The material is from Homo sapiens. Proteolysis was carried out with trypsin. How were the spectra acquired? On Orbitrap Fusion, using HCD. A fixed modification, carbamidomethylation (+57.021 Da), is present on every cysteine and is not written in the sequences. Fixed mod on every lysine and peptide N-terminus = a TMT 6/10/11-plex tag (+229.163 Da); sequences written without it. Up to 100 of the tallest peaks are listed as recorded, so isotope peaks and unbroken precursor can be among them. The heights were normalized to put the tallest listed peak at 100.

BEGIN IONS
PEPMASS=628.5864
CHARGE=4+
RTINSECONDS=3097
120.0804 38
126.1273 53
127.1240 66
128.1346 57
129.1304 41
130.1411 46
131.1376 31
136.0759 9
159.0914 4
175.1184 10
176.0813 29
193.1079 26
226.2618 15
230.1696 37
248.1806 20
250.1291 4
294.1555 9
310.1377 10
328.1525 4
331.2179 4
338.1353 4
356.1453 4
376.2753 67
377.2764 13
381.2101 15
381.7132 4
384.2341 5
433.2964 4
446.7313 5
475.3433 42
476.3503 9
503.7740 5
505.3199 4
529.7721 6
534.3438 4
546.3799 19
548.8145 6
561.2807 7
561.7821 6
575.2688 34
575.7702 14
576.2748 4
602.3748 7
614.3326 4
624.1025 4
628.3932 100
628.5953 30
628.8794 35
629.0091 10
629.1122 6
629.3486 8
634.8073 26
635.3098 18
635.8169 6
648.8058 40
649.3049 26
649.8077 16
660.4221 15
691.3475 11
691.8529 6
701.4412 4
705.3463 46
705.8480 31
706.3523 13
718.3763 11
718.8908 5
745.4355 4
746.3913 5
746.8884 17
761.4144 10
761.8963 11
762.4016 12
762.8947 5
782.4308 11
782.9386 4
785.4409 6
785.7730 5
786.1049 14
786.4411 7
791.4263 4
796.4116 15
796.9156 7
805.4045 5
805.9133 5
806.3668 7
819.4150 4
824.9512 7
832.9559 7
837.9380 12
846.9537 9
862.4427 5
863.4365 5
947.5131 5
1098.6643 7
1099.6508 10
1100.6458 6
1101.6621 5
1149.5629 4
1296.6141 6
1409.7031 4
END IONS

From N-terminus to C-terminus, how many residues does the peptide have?
Length: 17 residues.

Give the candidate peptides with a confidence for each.
YRPDMPCFLLSNQNAVK
Chance of being right: 99%

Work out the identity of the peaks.
376.2753: y1, 475.3433: y2, 546.3799: y3, 660.4221: y4, 761.4144: b4, 381.2101: b4++, 446.7313: b5++, 575.2688: b7++, 1296.6141: b8, 648.8058: b8++, 1409.7031: b9, 705.3463: b9++, 761.8963: b10++, 805.4045: b11++, 120.0804: immonium F, 136.0759: immonium Y, 230.1696: intact tag, 126.1273: reporter, 127.1240: reporter, 128.1346: reporter, 129.1304: reporter, 130.1411: reporter, 131.1376: reporter, 377.2764: y1 isotope, 381.7132: b4++ isotope, 476.3503: y2 isotope, 575.7702: b7++ isotope, 576.2748: b7++ 2nd isotope, 649.3049: b8++ isotope, 649.8077: b8++ 2nd isotope, 705.8480: b9++ isotope, 706.3523: b9++ 2nd isotope, 762.4016: b10++ isotope, 805.9133: b11++ isotope